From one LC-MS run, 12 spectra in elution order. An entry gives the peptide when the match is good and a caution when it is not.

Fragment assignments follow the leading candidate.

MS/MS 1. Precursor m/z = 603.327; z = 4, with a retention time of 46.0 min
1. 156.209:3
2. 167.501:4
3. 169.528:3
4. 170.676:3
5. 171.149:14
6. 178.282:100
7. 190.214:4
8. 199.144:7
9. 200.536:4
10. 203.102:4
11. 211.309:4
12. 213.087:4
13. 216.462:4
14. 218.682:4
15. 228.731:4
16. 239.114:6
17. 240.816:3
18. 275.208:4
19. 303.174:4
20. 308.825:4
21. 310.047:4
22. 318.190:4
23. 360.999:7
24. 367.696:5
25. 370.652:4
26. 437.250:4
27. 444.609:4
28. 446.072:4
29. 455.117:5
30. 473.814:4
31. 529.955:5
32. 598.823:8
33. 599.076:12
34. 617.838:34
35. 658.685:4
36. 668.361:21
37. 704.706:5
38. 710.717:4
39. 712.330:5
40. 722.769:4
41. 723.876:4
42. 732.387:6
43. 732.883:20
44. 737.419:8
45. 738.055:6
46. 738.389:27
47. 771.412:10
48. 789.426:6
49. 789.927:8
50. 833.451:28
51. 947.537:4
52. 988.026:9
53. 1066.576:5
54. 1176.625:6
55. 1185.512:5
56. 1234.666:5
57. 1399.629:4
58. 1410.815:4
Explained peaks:
275.208 y2
737.419 y6
1066.576 y9
1234.666 y11
617.838 y11(2+)
668.361 y12(2+)
732.883 y13(2+)
789.426 y14(2+)
658.685 y18(3+)
738.055 y20(3+)
199.144 b2
437.250 b4
303.174 b6(2+)
367.696 b7(2+)
833.451 b8
1176.625 b11
723.876 y13-18(2+)
171.149 a2
598.823 parent-18(4+)
599.076 parent-17(4+)
239.114 internal TH
789.927 y14(2+) isotope
First choice: VVTHPAEVLETPAETVTVFDKK
Confidence in the match: near certain
Backbone bonds with an ion: 11 of 21 | Organism: Bacillus subtilis

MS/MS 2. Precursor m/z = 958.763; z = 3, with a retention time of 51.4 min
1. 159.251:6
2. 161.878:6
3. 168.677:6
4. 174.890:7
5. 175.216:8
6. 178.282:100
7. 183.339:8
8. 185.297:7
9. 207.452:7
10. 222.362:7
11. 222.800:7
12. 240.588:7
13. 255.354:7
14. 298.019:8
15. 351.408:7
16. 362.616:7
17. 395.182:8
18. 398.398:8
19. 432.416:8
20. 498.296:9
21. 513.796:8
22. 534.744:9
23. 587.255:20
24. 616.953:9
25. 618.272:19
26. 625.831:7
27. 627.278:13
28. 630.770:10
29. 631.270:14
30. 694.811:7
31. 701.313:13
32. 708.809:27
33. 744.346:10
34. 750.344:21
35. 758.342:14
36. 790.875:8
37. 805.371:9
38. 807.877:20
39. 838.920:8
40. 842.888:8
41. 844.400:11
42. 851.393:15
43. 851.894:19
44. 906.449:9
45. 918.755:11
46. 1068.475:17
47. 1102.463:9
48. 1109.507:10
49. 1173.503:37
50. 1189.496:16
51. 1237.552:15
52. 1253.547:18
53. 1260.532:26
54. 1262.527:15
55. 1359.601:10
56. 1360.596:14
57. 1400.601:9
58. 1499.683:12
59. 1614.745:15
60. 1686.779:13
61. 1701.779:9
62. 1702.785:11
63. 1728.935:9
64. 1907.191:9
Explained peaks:
1173.503 y10
587.255 y10(2+)
1260.532 y11
630.770 y11(2+)
1359.601 y12
1253.547 b10
627.278 b10(2+)
708.809 b11(2+)
758.342 b12(2+)
1614.745 b13
807.877 b13(2+)
1701.779 b14
851.393 b14(2+)
1109.507 y10-64
1686.779 y15-64
618.272 b10-18(2+)
631.270 y11(2+) isotope
851.894 b14(2+) isotope
1360.596 y12 isotope
1702.785 b14 isotope
First choice: RM[+15.9949]IETFQDSEYVVSPSGSC[+71.0371]TTM[+15.9949]FR
Confidence in the match: toss-up

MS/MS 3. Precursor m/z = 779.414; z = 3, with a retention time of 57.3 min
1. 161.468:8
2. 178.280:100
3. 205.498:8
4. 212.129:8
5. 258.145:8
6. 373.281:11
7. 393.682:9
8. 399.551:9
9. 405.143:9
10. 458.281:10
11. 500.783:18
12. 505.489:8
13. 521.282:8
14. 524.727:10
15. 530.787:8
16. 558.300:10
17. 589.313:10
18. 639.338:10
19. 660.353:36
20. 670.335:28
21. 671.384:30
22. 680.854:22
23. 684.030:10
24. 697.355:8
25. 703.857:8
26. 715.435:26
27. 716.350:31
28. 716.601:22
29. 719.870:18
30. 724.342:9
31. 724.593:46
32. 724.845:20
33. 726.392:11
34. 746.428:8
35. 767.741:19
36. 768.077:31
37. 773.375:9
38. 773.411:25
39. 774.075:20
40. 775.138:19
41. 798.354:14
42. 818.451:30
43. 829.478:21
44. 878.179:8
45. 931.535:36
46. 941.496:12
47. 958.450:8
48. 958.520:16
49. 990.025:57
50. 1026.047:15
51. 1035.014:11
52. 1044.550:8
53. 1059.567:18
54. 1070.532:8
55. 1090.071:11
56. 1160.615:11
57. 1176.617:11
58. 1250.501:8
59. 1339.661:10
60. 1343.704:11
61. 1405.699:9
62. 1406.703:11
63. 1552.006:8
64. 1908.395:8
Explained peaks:
373.281 y3
715.435 y7
829.478 y8
958.520 y9
1059.567 y10
1160.615 y11
1405.699 y13
558.300 b5
671.384 b6
818.451 b7
931.535 b8
1176.617 b10
639.338 b11(2+)
941.496 y9-17
521.282 y10-18(2+)
680.854 b12-18(2+)
773.411 parent-18(3+)
1406.703 y13 isotope
First choice: RTSNVLFIC[+71.0371]ATTENPSSALLK
Confidence in the match: very likely
Organism: Bacillus subtilis

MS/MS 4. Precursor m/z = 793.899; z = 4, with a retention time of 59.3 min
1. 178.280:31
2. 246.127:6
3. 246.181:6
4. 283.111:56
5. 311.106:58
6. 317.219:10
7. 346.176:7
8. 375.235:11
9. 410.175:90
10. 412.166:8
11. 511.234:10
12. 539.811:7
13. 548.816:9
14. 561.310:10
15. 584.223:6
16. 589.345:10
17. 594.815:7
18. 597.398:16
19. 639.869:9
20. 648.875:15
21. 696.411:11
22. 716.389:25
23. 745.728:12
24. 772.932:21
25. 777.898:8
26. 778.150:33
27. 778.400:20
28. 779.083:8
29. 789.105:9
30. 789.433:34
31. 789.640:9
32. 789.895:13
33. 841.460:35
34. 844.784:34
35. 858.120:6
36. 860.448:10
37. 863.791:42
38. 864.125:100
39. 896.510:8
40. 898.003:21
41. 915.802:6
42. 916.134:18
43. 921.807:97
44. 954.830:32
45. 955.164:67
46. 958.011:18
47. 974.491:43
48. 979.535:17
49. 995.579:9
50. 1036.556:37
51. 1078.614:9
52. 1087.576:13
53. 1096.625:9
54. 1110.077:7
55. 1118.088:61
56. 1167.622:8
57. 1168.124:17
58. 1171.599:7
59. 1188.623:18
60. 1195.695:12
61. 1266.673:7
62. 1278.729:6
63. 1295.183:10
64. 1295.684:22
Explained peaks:
375.235 y3
716.389 y13(2+)
772.932 y14(2+)
841.460 y15(2+)
561.310 y15(3+)
898.003 y16(2+)
979.535 y17(2+)
1036.556 y18(2+)
1118.088 y19(2+)
745.728 y19(3+)
1167.622 y20(2+)
1266.673 y22(2+)
844.784 y22(3+)
1295.183 y23(2+)
863.791 y23(3+)
921.807 y24(3+)
954.830 y25(3+)
311.106 b2
410.175 b3
584.223 b4
346.176 b3-64
283.111 a2
777.898 parent-64(4+)
789.640 parent-17(4+)
789.895 parent-17(4+) isotope
864.125 y23(3+) isotope
955.164 y25(3+) isotope
1168.124 y20(2+) isotope
1295.684 y23(2+) isotope
First choice: M[+15.9949]YVC[+71.0371]GPTVYNYIHIGNARPAIVYDTVR
Confidence in the match: very likely
Organism: Bacillus subtilis

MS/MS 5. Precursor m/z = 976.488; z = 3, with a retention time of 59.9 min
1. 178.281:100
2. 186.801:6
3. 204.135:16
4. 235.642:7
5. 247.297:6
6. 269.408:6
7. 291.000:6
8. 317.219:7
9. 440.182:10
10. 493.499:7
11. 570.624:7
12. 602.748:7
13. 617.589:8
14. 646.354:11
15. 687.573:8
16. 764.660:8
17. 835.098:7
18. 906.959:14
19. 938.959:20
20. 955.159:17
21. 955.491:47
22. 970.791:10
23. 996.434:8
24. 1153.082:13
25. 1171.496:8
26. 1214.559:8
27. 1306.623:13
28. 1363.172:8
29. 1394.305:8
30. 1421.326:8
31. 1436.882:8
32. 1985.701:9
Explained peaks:
204.135 y2
317.219 y3
646.354 y12(2+)
938.959 y17(2+)
440.182 b3
906.959 y17-64(2+)
955.159 parent-64(3+)
955.491 parent-64(3+) isotope
First choice: YFEALGLEKPM[Oxidation]PEDGYRGEDIIAIGK
Confidence in the match: toss-up

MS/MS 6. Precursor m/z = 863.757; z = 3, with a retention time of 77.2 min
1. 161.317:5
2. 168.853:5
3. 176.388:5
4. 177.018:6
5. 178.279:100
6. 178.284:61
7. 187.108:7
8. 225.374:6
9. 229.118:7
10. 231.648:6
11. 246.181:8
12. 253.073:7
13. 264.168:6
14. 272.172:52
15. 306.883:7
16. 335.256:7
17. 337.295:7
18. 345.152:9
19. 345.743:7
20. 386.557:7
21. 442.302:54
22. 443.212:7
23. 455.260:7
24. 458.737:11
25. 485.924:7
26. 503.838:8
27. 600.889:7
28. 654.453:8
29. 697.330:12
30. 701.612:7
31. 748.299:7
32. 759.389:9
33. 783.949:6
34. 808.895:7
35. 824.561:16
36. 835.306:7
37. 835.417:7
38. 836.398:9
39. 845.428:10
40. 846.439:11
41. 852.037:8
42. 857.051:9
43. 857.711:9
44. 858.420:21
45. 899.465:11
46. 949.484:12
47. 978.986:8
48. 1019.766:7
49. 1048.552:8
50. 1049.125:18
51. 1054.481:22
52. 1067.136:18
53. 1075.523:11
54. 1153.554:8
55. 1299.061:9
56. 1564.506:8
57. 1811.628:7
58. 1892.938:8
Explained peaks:
272.172 y2
697.330 y5
1054.481 y8
1153.554 y9
836.398 b8
949.484 b9
1048.552 b10
1892.938 b18
First choice: VAVM[Oxidation]YAGQIVETGTVDEIFYDPR
Confidence in the match: very likely
Backbone bonds with an ion: 7 of 22 | Organism: Bacillus subtilis

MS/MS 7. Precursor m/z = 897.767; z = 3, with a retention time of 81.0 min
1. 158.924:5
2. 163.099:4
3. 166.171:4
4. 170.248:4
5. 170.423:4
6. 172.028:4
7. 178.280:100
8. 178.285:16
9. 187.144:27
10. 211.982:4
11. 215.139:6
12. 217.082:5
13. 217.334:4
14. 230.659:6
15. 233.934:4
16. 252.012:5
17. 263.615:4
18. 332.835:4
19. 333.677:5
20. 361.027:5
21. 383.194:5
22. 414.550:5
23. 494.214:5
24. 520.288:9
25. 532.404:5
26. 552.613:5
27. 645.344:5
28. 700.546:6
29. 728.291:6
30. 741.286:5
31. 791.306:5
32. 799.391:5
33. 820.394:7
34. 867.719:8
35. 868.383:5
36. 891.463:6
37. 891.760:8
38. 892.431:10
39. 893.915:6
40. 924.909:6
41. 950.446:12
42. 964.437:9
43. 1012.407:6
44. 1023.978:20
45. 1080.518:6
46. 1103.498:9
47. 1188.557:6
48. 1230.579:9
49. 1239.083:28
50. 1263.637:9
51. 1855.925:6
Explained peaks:
1263.637 y11
950.446 y17(2+)
1023.978 y18(2+)
1080.518 y19(2+)
1188.557 y21(2+)
1239.083 y22(2+)
215.139 b2
645.344 b6
187.144 a2
891.760 parent-18(3+)
First choice: TITDTLFSTAM[Oxidation]ETFMLENPDAAKK
Confidence in the match: likely
Other candidates: TITDTLFSTAMETFM[Oxidation]LENPDAAKK - long shot
The peaks do not settle the modification site.
Organism: Bacillus subtilis

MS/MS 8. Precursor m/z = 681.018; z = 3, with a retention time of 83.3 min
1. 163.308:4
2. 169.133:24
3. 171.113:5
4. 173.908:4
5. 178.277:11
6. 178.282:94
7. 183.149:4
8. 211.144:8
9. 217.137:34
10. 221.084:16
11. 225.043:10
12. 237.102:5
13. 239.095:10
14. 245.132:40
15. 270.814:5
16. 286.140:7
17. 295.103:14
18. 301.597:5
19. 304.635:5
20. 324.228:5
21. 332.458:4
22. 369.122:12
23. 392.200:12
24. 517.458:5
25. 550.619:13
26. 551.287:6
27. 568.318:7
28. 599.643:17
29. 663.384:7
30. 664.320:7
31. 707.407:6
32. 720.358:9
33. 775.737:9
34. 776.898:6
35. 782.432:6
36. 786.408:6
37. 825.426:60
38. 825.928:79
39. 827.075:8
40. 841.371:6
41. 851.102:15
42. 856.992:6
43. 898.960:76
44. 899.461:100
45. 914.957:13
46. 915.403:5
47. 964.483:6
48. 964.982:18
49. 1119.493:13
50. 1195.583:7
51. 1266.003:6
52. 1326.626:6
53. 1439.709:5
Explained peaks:
1195.583 y10
1326.626 y11
1439.709 y12
720.358 y12(2+)
776.898 y13(2+)
825.426 y14(2+)
550.619 y14(3+)
898.960 y15(2+)
599.643 y15(3+)
964.483 y16(2+)
245.132 b2
392.200 b3
217.137 a2
324.228 internal PIL
825.928 y14(2+) isotope
899.461 y15(2+) isotope
First choice: LMFPILMLTAKDEEFDK
Confidence in the match: very likely
Backbone bonds with an ion: 7 of 16 | Organism: Bacillus subtilis

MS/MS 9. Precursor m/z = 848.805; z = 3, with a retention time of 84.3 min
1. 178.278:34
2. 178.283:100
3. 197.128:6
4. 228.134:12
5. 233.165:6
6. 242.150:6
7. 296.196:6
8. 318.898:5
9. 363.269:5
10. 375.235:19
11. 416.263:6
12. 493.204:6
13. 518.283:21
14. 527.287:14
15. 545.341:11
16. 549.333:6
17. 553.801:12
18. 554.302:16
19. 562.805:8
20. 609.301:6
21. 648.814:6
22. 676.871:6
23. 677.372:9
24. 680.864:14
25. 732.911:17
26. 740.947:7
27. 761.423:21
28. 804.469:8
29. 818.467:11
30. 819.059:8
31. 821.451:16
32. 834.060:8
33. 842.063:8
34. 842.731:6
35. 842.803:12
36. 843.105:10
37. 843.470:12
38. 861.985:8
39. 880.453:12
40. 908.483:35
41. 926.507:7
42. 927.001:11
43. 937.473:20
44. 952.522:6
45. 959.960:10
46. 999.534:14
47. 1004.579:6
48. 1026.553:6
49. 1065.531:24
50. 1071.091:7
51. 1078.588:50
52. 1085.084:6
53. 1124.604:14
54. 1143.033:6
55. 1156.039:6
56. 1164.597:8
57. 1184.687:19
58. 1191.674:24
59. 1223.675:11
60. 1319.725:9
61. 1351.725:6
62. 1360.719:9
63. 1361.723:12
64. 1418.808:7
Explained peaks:
609.301 y5
880.453 y8
937.473 y9
1065.531 y10
1164.597 y11
1360.719 y13
680.864 y13(2+)
549.333 b10(2+)
1184.687 b11
804.469 b15(2+)
842.803 parent-18(3+)
1361.723 y13 isotope
First choice: KDTLLSVLNLSPVVQGGTIAESFR
Confidence in the match: very likely
Backbone bonds with an ion: 7 of 23 | Organism: Bacillus subtilis

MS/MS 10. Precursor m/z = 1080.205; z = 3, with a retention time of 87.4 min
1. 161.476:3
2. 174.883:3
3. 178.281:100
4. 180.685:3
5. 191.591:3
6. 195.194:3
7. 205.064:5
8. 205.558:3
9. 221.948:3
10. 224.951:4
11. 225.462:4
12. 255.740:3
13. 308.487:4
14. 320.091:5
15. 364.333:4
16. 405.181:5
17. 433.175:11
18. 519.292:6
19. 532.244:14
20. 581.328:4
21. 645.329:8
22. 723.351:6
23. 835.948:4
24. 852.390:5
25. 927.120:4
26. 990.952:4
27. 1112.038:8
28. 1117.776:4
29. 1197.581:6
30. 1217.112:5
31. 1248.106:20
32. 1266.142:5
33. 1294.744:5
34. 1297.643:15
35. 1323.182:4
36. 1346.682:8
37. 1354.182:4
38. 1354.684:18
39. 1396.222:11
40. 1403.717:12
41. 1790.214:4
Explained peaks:
519.292 y4
723.351 y6
1197.581 y21(2+)
1248.106 y22(2+)
1297.643 y23(2+)
1354.182 y24(2+)
1403.717 y25(2+)
205.064 b2
320.091 b3
433.175 b4
532.244 b5
645.329 b6
581.328 b6-64
405.181 a4
First choice: GM[Oxidation]DIVIVTTANTDEEARELLTQVGM[Oxidation]PFQK
Confidence in the match: very likely
Backbone bonds with an ion: 9 of 28 | Organism: Bacillus subtilis

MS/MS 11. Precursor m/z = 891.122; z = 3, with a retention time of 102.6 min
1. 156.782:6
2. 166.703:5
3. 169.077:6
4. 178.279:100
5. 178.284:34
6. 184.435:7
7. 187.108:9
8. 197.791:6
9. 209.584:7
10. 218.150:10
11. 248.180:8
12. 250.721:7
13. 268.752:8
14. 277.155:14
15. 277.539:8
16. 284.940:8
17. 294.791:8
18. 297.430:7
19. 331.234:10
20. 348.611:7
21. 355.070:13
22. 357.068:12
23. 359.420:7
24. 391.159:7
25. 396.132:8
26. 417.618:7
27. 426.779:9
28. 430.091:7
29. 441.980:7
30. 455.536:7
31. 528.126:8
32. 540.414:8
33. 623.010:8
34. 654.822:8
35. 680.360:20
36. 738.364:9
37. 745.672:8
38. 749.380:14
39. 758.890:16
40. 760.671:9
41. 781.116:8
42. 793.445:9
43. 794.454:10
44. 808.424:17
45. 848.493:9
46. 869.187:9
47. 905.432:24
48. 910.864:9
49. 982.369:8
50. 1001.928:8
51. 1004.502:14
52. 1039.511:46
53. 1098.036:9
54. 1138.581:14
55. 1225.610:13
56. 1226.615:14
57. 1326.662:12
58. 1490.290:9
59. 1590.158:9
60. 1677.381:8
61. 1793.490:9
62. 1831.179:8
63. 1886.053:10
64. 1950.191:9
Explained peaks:
218.150 y2
331.234 y3
680.360 y6
793.445 y7
1039.511 y9
1138.581 y10
1225.610 y11
1326.662 y12
277.155 b2
905.432 b9
1004.502 b10
654.822 y12-18(2+)
1226.615 y11 isotope
First choice: IYETGANGVVIDLTSVDMIDSFIAK
Confidence in the match: very likely
Backbone bonds with an ion: 11 of 24 | Organism: Bacillus subtilis

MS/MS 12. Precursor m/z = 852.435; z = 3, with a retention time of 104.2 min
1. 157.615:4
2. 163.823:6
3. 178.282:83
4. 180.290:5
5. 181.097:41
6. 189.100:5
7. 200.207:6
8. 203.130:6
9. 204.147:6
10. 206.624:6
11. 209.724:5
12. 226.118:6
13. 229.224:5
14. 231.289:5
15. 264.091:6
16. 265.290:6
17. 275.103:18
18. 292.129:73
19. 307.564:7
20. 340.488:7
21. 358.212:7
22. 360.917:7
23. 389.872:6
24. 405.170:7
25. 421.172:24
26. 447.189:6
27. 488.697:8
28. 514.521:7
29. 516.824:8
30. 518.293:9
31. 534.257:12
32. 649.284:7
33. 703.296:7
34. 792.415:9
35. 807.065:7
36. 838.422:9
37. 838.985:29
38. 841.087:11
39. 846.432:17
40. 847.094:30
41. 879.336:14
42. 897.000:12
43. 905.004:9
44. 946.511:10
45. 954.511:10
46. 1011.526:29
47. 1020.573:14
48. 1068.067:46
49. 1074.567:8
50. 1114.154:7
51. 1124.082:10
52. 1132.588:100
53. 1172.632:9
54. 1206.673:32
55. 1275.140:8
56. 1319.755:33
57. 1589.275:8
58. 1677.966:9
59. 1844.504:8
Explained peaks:
518.293 y4
1020.573 y8
1206.673 y10
1319.755 y11
838.985 y14(2+)
1011.526 y17(2+)
1068.067 y18(2+)
1132.588 y19(2+)
292.129 b2
421.172 b3
534.257 b4
649.284 b5
879.336 b7
1124.082 y19-17(2+)
275.103 b2-17
846.432 parent-18(3+)
358.212 internal PFI
First choice: YQELDDDPFILSVFELLENKK
Confidence in the match: very likely
Backbone bonds with an ion: 9 of 20 | Organism: Bacillus subtilis

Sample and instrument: The sample was obtained from Bacillus subtilis subsp. subtilis str. 168. The sample: strain: 168; material: cells, soluble proteome; treatment: in-cell crosslinking with DSSO; extract: crosslinked peptides enriched by cation exchange and size exclusion chromatography. The proteins had been digested by trypsin. Spectrometer: Orbitrap Fusion Lumos.